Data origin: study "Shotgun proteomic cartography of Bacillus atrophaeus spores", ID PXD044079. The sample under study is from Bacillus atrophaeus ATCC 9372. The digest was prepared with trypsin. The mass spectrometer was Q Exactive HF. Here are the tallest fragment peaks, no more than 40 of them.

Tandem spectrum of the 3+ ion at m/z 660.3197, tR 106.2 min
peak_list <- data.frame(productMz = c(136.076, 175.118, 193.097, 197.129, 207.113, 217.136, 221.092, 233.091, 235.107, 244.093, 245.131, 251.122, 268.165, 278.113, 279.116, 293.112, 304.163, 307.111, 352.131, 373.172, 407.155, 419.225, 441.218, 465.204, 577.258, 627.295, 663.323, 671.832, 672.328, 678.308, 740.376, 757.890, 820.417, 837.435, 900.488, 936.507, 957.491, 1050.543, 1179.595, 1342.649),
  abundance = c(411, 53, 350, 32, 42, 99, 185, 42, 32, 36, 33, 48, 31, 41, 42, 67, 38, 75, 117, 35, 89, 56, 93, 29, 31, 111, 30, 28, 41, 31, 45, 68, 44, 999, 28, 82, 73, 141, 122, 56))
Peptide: GYMLTAYENVPLWHER [near certain, 99%]
Elemental formula: C91H131N23O25S
Cleavages seen: 12 of 15
Protein: Adenylosuccinate lyase (BATR1942_00745, A0ABM5LTJ1)
Observed mass: 1977.937 Da
Residues the ladder does not order: G1-Y2, L4-A6
Interpreted peaks: y1 at 175.12, y2 at 304.16, y3 at 441.22, y4 at 627.30, y5 at 740.38, y6 at 837.44, y6(2+) at 419.23, y7 at 936.51, y8 at 1050.54, y9 at 1179.60, y10 at 1342.65, y10(2+) at 671.83, b2 at 221.09, b3 at 352.13, y6-NH3 at 820.42, y10-NH3(2+) at 663.32, a2 at 193.10, int. VP at 197.13, int. AY-CO at 207.11, int. ML-CO at 217.14, int. AY at 235.11, int. EN at 244.09, int. ML at 245.13, int. YE at 293.11, int. YEN at 407.16, imm Y at 136.08, y10(2+) isotope at 672.33